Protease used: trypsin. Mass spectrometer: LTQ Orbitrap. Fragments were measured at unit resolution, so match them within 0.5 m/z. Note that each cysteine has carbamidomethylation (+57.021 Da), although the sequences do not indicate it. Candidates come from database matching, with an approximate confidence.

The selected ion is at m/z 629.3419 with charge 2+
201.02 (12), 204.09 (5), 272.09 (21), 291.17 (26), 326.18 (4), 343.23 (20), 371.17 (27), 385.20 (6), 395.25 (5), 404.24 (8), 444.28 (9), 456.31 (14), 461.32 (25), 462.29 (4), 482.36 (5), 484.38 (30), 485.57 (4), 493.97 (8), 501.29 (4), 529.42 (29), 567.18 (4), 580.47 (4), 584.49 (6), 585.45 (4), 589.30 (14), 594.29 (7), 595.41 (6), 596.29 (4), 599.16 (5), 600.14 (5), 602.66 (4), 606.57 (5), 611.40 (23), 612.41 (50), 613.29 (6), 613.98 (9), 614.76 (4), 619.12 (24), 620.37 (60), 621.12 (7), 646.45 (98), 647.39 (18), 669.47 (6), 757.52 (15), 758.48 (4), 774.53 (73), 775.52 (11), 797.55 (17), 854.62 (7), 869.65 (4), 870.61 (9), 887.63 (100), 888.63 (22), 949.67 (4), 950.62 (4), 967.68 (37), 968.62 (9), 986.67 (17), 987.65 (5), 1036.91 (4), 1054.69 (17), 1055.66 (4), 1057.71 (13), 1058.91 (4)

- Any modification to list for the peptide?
  No modifications to list.

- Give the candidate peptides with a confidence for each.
  1) AEAVLQGQGLSGK | near certain

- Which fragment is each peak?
  204.09	y2
272.09	b3
291.17	y3
343.23	a4
371.17	b4
404.24	y4
444.28	y9^2 or y5-17
456.31	a5
461.32	y5
462.29	y5 M+1
484.38	b5
485.57	b5 M+1
493.97	y10^2
529.42	y11^2
589.30	y6
612.41	b6
613.29	b6 M+1
620.37	p-18^2
646.45	y7
647.39	y7 M+1
669.47	b7
757.52	y8-17
758.48	y8-17 M+1
774.53	y8
775.52	y8 M+1
797.55	b8
854.62	b9
869.65	y9-18
870.61	y9-17
887.63	y9
888.63	y9 M+1
949.67	b10-18
950.62	b10-17
967.68	b10
986.67	y10
987.65	y10 M+1
1054.69	b11
1055.66	b11 M+1
1057.71	y11
1058.91	y11 M+1

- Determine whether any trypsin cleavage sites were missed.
  Zero missed sites.